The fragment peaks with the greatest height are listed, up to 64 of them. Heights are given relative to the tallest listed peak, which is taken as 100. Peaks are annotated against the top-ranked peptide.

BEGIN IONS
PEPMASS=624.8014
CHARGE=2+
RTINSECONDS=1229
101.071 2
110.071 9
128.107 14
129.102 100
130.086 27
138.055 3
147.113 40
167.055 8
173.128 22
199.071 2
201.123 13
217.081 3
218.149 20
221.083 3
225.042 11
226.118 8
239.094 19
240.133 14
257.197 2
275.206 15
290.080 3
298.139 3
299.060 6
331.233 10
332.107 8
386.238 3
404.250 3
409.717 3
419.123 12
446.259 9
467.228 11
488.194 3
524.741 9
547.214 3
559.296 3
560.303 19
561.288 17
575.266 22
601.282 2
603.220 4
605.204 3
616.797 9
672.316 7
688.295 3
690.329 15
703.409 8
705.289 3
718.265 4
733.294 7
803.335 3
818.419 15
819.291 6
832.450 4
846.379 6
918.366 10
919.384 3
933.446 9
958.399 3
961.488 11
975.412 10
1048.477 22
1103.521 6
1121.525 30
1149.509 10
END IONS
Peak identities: 147.113 [y1], 218.149 [y2], 331.233 [y3], 446.259 [y4], 561.288 [y5], 690.329 [y6], 818.419 [y7], 409.717 [y7(2+)], 933.446 [y8], 467.228 [y8(2+)], 1048.477 [y9], 524.741 [y9(2+)], 575.266 [y10(2+)], 201.123 [b2], 803.335 [b7], 918.366 [b8], 129.102 [y1-H2O], 130.086 [y1-NH3], 672.316 [y6-H2O], 298.139 [b3-H2O], 173.128 [a2], 199.071 [TD-H2O internal], 217.081 [TD internal], 332.107 [TDD internal], 488.194 [DDKE internal]
Matches: {"VTDDKEDDLAK": "firm"}
Monoisotopic mass: 1247.5881 Da; Intensity explained: 58%; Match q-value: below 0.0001; From protein: PH-4 (MEDL_52365, A0A8S3U984); Species: Mytilus edulis; Precursor neutral mass: 1247.588 Da

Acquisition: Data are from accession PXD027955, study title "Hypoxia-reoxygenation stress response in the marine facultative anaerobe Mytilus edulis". Biological source: Mytilus edulis. The sample: material: digestive gland mitochondria; extract: phosphoprotein enrichment; treatment: normoxic control. Protease used: trypsin. Data acquired on Q Exactive.